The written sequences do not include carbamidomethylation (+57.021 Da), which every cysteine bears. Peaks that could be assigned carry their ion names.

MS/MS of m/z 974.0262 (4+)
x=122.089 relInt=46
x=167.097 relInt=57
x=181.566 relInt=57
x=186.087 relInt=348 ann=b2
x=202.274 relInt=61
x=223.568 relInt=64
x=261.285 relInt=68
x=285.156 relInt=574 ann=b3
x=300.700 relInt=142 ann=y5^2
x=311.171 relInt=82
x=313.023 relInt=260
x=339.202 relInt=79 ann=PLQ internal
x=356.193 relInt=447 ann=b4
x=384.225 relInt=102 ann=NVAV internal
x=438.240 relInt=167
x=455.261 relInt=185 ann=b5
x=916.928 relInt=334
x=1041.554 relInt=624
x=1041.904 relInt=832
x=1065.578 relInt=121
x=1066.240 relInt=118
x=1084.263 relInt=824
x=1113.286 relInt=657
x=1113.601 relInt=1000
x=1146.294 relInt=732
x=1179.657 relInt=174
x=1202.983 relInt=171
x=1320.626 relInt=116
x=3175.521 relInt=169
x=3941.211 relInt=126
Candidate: ANVAVVSGAPLQGQLVARPSSINYM(ox)VAPVTGNDVGIRR
How sure: low, 60%
Could also be: none close

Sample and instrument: Organism: Homo sapiens. Peptides were generated by digestion with trypsin. Fragmentation | HCD.